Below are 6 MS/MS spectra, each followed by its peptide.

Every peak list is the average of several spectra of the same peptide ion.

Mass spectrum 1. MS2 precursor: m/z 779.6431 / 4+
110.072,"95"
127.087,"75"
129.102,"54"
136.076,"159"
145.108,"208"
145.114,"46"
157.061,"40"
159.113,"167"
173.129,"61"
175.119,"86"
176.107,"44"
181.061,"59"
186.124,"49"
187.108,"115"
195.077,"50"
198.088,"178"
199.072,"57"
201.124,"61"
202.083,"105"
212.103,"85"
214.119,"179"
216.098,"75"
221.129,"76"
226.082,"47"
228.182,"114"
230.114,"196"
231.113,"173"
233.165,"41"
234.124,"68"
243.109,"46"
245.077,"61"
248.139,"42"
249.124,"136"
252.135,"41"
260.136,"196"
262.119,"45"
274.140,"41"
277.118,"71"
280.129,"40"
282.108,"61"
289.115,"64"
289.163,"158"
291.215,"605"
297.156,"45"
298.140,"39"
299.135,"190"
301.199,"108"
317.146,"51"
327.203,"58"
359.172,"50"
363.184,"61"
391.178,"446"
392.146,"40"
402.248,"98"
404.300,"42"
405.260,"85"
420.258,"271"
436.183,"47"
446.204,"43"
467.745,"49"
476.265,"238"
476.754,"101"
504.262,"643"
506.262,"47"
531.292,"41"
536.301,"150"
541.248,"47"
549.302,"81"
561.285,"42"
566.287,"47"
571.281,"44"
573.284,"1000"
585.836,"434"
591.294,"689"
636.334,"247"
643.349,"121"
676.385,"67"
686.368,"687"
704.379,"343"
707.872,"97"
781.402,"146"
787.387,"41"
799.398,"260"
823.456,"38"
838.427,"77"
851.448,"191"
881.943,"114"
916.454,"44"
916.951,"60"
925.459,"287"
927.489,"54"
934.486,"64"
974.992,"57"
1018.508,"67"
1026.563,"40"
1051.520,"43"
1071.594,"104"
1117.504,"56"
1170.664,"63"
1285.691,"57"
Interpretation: [+144.1021]-DMISIFTQSVSSNFEDVK[+144.1021]YSEEK[+144.1021] (99%)
Theoretical neutral mass: 3114.5433 Da
Assignments:
| m/z | ion |
|---|---|
| 136.076 | Y immonium |
| 145.108 | intact tag |
| 159.113 | internal-SV-CO |
| 173.129 | internal-IS-CO |
| 187.108 | internal-SV |
| 198.088 | internal-QS-H2O |
| 201.124 | internal-IS |
| 202.083 | internal-SN |
| 212.103 | internal-TQ-H2O |
| 216.098 | internal-QS |
| 221.129 | internal-FT-CO |
| 230.114 | internal-TQ |
| 231.113 | internal-FT-H2O |
| 234.124 | internal-NF-CO |
| 245.077 | internal-ED |
| 249.124 | internal-FT |
| 260.136 | b1 |
| 262.119 | internal-NF |
| 274.140 | internal-SVS |
| 277.118 | internal-FE |
| 289.115 | internal-SSN |
| 291.215 | y1 |
| 299.135 | internal-TQS-H2O |
| 317.146 | internal-TQS |
| 363.184 | a2 |
| 391.178 | b2 |
| 392.146 | internal-FED |
| 402.248 | y2-H2O |
| 420.258 | y2 |
| 436.183 | internal-SSNF |
| 476.265 | a3 |
| 504.262 | b3 |
| 531.292 | y3-H2O |
| 536.301 | y6 2+ |
| 549.302 | y3 |
| 573.284 | b4-H2O |
| 585.836 | y7 2+ |
| 591.294 | b4 |
| 636.334 | y4 |
| 643.349 | y8 2+ |
| 676.385 | a5 |
| 686.368 | b5-H2O |
| 704.379 | b5 |
| 707.872 | y9 2+ |
| 781.402 | y10 2+ |
| 799.398 | y5 |
| 823.456 | a6 |
| 838.427 | y11 2+ |
| 851.448 | b6 |
| 881.943 | y12 2+ |
| 916.454 | y13-H2O 2+ |
| 916.951 | y13-NH3 2+ |
| 925.459 | y13 2+ |
| 934.486 | b7-H2O |
| 974.992 | y14 2+ |
| 1018.508 | y15 2+ |
| 1071.594 | y6 |
| 1170.664 | y7 |
| 1285.691 | y8 |

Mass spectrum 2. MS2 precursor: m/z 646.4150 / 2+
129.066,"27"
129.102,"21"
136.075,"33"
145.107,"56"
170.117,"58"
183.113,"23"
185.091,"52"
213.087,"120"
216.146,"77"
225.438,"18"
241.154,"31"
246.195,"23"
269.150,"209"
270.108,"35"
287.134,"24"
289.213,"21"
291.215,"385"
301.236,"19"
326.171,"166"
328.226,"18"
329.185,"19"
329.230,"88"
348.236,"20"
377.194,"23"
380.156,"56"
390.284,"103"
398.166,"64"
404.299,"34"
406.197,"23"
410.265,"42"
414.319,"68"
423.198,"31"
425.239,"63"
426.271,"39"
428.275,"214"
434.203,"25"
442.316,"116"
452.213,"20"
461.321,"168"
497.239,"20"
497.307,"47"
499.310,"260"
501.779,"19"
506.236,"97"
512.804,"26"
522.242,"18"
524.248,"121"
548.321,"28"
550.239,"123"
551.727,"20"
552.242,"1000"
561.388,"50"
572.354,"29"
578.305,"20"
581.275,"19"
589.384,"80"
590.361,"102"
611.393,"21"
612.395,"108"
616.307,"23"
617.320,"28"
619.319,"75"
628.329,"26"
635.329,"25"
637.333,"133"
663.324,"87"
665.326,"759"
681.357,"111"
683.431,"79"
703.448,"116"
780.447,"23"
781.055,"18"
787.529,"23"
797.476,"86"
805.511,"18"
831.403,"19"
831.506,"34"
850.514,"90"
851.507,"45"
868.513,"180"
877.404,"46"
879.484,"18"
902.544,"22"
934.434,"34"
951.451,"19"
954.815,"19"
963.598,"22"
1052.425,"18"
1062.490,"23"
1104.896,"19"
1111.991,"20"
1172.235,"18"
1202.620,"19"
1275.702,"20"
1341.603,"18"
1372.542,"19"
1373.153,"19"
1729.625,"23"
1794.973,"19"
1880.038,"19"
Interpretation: [+144.1021]-ALLFLEAVK[+144.1021] (99%)
Theoretical neutral mass: 1290.8155 Da
Assignments:
| m/z | ion |
|---|---|
| 145.107 | intact tag |
| 216.146 | b1 |
| 291.215 | y1 |
| 301.236 | a2 |
| 329.230 | b2 |
| 390.284 | y2 |
| 414.319 | a3 |
| 442.316 | b3 |
| 461.321 | y3 |
| 561.388 | a4 |
| 572.354 | y4-H2O |
| 589.384 | b4 |
| 590.361 | y4 |
| 703.448 | y5 |
| 831.506 | b6 |
| 850.514 | y6 |
| 851.507 | y6 isotope |
| 902.544 | b7 |
| 963.598 | y7 |

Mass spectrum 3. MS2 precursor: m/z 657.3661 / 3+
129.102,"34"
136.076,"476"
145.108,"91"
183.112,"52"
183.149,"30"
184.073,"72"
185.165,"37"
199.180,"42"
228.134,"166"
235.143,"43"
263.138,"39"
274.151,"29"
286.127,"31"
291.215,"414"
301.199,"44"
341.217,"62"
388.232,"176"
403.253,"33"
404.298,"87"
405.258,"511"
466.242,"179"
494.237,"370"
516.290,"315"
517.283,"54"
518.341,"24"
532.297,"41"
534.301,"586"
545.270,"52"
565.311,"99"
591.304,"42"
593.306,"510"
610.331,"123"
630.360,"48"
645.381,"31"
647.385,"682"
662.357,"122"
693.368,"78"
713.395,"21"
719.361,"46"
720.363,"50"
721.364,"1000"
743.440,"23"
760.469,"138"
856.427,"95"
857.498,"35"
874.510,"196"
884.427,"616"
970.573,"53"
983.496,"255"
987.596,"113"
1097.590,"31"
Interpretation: [+144.1021]-EGYVQYVLNLLENK[+144.1021] (99%)
Theoretical neutral mass: 1969.0764 Da
Assignments:
| m/z | ion |
|---|---|
| 136.076 | Y immonium |
| 145.108 | intact tag |
| 228.134 | internal-VQ |
| 235.143 | internal-YV-CO |
| 263.138 | internal-YV |
| 274.151 | b1 |
| 291.215 | y1 |
| 341.217 | internal-LNL |
| 388.232 | y2-NH3 |
| 405.258 | y2 |
| 466.242 | a3 |
| 494.237 | b3 |
| 516.290 | y3-H2O |
| 534.301 | y3 |
| 565.311 | a4 |
| 593.306 | b4 |
| 630.360 | y4-NH3 |
| 647.385 | y4 |
| 693.368 | a5 |
| 721.364 | b5 |
| 743.440 | y5-NH3 |
| 760.469 | y5 |
| 856.427 | a6 |
| 874.510 | y6 |
| 884.427 | b6 |
| 970.573 | y7-NH3 |
| 983.496 | b7 |
| 987.596 | y7 |

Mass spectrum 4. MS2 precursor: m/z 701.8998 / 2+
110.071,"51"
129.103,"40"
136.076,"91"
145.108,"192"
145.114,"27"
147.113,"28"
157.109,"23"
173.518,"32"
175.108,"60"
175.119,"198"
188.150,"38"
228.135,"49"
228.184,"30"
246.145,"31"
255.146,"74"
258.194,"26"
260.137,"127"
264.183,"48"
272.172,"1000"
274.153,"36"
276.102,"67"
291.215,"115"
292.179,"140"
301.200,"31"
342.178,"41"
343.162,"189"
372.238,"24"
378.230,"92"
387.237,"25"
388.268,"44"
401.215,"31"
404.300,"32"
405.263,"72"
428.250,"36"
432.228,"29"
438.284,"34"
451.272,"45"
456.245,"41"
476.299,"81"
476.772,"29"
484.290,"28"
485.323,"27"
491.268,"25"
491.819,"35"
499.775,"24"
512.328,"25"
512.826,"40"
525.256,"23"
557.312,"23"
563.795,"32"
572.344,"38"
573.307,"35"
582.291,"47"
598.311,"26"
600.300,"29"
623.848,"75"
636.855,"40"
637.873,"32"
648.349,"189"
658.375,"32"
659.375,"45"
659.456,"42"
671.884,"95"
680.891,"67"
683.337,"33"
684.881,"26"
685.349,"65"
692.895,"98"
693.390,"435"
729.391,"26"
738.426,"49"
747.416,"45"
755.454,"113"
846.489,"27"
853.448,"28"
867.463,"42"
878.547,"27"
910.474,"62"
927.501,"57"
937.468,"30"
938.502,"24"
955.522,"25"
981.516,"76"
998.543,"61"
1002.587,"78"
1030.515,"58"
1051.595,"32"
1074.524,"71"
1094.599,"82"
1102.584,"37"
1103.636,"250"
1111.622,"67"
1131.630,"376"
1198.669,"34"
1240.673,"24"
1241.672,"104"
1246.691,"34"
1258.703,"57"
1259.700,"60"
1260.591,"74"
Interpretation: [+144.1021]-FLAGDVVREPR (99%)
Theoretical neutral mass: 1401.7850 Da
Assignments:
| m/z | ion |
|---|---|
| 145.108 | intact tag |
| 157.109 | y1-H2O |
| 175.119 | y1 |
| 255.146 | y2-NH3 |
| 264.183 | a1 |
| 272.172 | y2 |
| 292.179 | b1 |
| 343.162 | internal-AGDV |
| 378.230 | y6 2+ |
| 401.215 | y3 |
| 405.263 | b2 |
| 476.299 | b3 |
| 484.290 | internal-VVRE |
| 499.775 | y9 2+ |
| 557.312 | y4 |
| 648.349 | b5 |
| 692.895 | parent-H2O 2+ |
| 693.390 | parent-NH3 2+ |
| 738.426 | y6-NH3 |
| 747.416 | b6 |
| 755.454 | y6 |
| 846.489 | b7 |
| 853.448 | y7-NH3 |
| 910.474 | y8-NH3 |
| 927.501 | y8 |
| 981.516 | y9-NH3 |
| 998.543 | y9 |
| 1002.587 | b8 |
| 1094.599 | y10-NH3 |
| 1103.636 | a9 |
| 1111.622 | y10 |
| 1131.630 | b9 |

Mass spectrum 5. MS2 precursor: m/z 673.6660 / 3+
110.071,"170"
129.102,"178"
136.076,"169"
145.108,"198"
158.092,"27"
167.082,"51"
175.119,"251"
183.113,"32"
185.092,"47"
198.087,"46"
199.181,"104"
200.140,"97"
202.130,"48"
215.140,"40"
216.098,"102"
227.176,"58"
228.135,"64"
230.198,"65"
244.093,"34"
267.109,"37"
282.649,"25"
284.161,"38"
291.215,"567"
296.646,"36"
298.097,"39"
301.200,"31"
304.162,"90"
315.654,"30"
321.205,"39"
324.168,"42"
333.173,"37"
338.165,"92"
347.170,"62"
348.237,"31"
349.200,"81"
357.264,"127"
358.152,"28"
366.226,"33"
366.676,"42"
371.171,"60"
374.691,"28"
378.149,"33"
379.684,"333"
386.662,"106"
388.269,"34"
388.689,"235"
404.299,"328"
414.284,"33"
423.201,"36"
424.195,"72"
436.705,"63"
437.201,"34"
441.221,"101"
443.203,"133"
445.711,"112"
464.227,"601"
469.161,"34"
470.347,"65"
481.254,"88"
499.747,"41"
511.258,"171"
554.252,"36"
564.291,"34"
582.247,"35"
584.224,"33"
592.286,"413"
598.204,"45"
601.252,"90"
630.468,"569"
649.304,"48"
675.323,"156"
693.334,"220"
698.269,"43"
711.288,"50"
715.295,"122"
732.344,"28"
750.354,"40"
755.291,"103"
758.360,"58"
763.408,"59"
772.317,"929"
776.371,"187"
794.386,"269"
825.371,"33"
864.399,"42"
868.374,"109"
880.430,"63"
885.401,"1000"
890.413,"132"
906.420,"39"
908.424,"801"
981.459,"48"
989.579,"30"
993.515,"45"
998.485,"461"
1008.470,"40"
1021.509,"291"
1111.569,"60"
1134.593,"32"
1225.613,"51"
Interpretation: [+144.1021]-GFDQTTNIILGNC[+57.0215]HER (99%)
Theoretical neutral mass: 2017.9762 Da
Assignments:
| m/z | ion |
|---|---|
| 110.071 | H immonium |
| 145.108 | intact tag |
| 158.092 | y1-NH3 |
| 175.119 | y1 |
| 198.087 | internal-TN-H2O |
| 199.181 | internal-II-CO |
| 200.140 | internal-NI-CO |
| 202.130 | b1 |
| 216.098 | internal-TN |
| 227.176 | internal-II |
| 228.135 | internal-NI |
| 244.093 | internal-DQ |
| 267.109 | internal-HE |
| 298.097 | internal-C[+57.0215]H |
| 304.162 | y2 |
| 321.205 | a2 |
| 349.200 | b2 |
| 358.152 | y5 2+ |
| 378.149 | y6-NH3 2+ |
| 386.662 | y6 2+ |
| 424.195 | y3-NH3 |
| 441.221 | y3 |
| 443.203 | y7 2+ |
| 464.227 | b3 |
| 469.161 | internal-GNC[+57.0215]H |
| 499.747 | y8 2+ |
| 564.291 | a4 |
| 584.224 | y4-NH3 |
| 592.286 | b4 |
| 601.252 | y4 |
| 675.323 | b5-H2O |
| 693.334 | b5 |
| 698.269 | y5-NH3 |
| 715.295 | y5 |
| 755.291 | y6-NH3 |
| 772.317 | y6 |
| 776.371 | b6-H2O |
| 794.386 | b6 |
| 868.374 | y7-NH3 |
| 880.430 | a7 |
| 885.401 | y7 |
| 890.413 | b7-H2O |
| 908.424 | b7 |
| 981.459 | y8-NH3 |
| 993.515 | a8 |
| 998.485 | y8 |
| 1021.509 | b8 |
| 1111.569 | y9 |
| 1134.593 | b9 |
| 1225.613 | y10 |

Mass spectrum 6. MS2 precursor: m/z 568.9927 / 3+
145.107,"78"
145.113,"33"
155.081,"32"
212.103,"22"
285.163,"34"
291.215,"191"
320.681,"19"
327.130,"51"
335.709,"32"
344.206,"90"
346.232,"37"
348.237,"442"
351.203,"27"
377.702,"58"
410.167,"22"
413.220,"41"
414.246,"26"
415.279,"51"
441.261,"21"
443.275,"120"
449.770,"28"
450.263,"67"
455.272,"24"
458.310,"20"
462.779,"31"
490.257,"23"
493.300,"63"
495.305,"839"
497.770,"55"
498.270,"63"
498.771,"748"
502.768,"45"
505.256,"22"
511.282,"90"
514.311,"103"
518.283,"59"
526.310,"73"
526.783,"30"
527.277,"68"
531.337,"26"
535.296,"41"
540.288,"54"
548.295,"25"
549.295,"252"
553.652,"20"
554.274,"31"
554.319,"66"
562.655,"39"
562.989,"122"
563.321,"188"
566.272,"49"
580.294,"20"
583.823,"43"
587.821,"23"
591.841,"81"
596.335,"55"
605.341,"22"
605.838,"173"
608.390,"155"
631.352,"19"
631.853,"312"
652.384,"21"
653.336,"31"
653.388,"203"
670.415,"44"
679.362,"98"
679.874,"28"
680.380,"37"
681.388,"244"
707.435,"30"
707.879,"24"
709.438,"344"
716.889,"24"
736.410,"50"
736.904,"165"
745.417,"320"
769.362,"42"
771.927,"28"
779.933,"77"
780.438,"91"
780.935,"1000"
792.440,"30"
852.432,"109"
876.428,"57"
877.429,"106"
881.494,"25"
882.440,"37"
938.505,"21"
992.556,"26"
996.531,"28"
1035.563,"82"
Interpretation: [+144.1021]-AQVARPGGDTIFGK[+144.1021] (99%)
Theoretical neutral mass: 1703.9562 Da
Assignments:
| m/z | ion |
|---|---|
| 145.107 | intact tag |
| 155.081 | internal-PG |
| 212.103 | internal-PGG |
| 291.215 | y1 |
| 327.130 | internal-PGGD |
| 335.709 | b5 2+ |
| 344.206 | b2 |
| 348.237 | y2 |
| 415.279 | a3 |
| 441.261 | b8 2+ |
| 443.275 | b3 |
| 455.272 | internal-QVAR |
| 490.257 | b9-NH3 2+ |
| 495.305 | y3 |
| 498.771 | b9 2+ |
| 514.311 | b4 |
| 518.283 | y9 2+ |
| 540.288 | b10-H2O 2+ |
| 549.295 | b10 2+ |
| 562.989 | parent-H2O 3+ |
| 563.321 | parent-NH3 3+ |
| 587.821 | y10-NH3 2+ |
| 596.335 | y10 2+ |
| 605.838 | b11 2+ |
| 608.390 | y4 |
| 631.853 | y11 2+ |
| 653.388 | b5-NH3 |
| 670.415 | b5 |
| 681.388 | y12 2+ |
| 707.879 | b13 2+ |
| 709.438 | y5 |
| 736.410 | y13-H2O 2+ |
| 736.904 | y13-NH3 2+ |
| 745.417 | y13 2+ |
| 938.505 | y8 |
| 996.531 | b9 |
| 1035.563 | y9 |

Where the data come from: Taxon: Plasmodium falciparum. Fragmentation method: HCD.